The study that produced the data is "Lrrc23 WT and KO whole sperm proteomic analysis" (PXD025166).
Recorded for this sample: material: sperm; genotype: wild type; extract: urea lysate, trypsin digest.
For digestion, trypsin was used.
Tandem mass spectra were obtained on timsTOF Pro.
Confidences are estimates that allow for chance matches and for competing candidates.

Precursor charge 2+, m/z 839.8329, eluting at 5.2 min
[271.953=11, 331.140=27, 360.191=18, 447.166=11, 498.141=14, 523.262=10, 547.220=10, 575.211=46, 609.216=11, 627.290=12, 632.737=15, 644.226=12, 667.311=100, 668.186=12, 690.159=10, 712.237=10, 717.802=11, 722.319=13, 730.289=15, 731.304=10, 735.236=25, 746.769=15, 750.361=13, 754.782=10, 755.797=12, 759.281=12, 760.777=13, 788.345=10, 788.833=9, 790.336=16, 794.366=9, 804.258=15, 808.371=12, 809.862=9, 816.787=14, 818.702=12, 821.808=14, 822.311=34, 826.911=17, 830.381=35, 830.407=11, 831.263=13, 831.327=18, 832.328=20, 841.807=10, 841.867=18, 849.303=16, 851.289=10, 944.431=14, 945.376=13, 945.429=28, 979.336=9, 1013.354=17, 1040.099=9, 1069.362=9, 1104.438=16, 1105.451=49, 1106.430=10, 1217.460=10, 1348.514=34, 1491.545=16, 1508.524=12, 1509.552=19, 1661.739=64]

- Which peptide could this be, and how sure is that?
  (cam)-IC(cam)DEC(cam)NYGSYQGR
Posterior probability: 90%

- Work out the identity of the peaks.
  y3	360.191
y4	523.262
y6	667.311
y7	830.381
y8	944.431
y9	1104.438
y11	1348.514
y12	1508.524
y12^2	754.782
b2	331.140
b4	575.211
b5	735.236
b6	849.303
b8	1069.362
y12-NH3	1491.545
b6-H2O	831.263
precursor-NH3^2	831.327

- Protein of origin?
  PHD finger-like domain-containing protein 5A (Phf5a, P83870), residues 45 to 57.